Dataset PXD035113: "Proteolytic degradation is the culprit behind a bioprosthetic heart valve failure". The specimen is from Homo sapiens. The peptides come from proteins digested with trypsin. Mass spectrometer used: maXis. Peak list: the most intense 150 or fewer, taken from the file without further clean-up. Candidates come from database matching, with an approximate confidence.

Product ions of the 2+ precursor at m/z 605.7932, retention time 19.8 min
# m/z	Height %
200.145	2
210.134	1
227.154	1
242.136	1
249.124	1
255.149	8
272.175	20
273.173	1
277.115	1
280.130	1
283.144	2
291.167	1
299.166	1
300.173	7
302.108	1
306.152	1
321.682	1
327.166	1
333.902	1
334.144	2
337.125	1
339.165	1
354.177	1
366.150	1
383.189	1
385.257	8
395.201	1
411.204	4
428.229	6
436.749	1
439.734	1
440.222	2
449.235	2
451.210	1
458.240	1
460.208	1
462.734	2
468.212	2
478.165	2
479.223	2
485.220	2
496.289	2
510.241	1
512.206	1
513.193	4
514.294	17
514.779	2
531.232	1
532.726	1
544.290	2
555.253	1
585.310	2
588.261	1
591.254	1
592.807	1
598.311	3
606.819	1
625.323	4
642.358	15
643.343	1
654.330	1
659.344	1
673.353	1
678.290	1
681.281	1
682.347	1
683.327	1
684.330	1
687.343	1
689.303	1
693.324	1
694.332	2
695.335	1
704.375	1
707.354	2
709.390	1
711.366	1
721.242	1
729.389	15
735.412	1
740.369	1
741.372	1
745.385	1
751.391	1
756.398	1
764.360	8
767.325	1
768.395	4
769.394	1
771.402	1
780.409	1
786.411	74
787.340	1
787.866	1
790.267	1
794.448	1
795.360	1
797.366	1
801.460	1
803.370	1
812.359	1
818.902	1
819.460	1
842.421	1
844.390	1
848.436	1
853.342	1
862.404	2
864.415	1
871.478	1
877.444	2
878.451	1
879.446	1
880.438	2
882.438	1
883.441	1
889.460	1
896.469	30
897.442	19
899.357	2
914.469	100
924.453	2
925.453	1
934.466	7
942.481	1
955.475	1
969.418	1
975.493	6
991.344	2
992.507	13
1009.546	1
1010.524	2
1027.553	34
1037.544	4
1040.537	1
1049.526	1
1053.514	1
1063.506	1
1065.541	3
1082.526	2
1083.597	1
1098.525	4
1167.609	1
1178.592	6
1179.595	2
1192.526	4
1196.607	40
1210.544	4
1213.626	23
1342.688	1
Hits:
1) FEGIAC(+57.02)E(+57.02)ISK - 0.30
Measured neutral mass: 1209.572 Da
Assignments:
| m/z | ion |
|---|---|
| 249.124 | a2 |
| 277.115 | b2 |
| 678.290 | b6 |
| 693.324 | y5 |
| 764.360 | y6 |
| 877.444 | y7 |
| 878.451 | y7 13C |
| 934.466 | y8 |
| 1063.506 | y9 |